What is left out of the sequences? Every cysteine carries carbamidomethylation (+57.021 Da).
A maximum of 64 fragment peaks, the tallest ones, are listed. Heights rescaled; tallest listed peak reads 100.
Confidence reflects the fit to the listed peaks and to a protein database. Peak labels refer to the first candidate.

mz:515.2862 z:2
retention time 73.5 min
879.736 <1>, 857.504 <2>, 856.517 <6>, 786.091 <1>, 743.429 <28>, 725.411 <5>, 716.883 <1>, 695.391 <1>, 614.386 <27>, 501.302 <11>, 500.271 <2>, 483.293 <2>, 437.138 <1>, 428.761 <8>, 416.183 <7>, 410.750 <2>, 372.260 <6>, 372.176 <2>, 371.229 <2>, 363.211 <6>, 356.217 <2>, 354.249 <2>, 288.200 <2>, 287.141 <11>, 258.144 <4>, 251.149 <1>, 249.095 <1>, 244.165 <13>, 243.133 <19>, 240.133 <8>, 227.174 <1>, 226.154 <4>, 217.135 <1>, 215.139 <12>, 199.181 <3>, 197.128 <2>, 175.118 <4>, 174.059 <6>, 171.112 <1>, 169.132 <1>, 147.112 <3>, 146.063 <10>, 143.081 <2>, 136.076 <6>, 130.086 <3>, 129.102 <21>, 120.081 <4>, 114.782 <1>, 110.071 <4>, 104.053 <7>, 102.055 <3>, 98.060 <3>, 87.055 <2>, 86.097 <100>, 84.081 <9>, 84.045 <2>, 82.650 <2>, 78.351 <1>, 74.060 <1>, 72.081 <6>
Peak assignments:
147.112	y1 +K
244.165	y2 +P
372.260	y3 +K
501.302	y4 +E
614.386	y5 +I
743.429	y6 +E
856.517	y7 +I
428.761	y7++
174.059	b1 +(ac)-M
287.141	b2 +I
416.183	b3 +E
129.102	y1-H2O
130.086	y1-NH3
226.154	y2-H2O
354.249	y3-H2O
483.293	y4-H2O
725.411	y6-H2O
363.211	y6-H2O++
146.063	a1
215.139	int. IE-CO
240.133	int. EK-H2O
243.133	int. IE
258.144	int. EK
356.217	int. IEI
371.229	int. IEK
372.176	int. EIE
500.271	int. EIEK
84.045	imm(E-H2O)
84.081	imm(K-NH3)
86.097	imm(L/I)
102.055	imm(E)
104.053	imm(M)
Best hit: (ac)-MIEIEKPK
Probability correct: 99%
Next best: -
Formula: C46H80N10O14S; Bonds covered: 7 of 7; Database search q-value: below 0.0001; Source protein: DNA-directed RNA polymerase subunit alpha (rpoA, A0ABM5M3N7); Location: 1-8; Neutral mass: 1028.558 Da; Residues whose order the peaks leave open: none

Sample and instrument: The sample comes from Bacillus atrophaeus ATCC 9372. Recorded for this sample: strain: ATCC 9372; material: spores; extract: SDS-PAGE single band, trypsin digest. Digestion: trypsin. Data acquired on Q Exactive HF.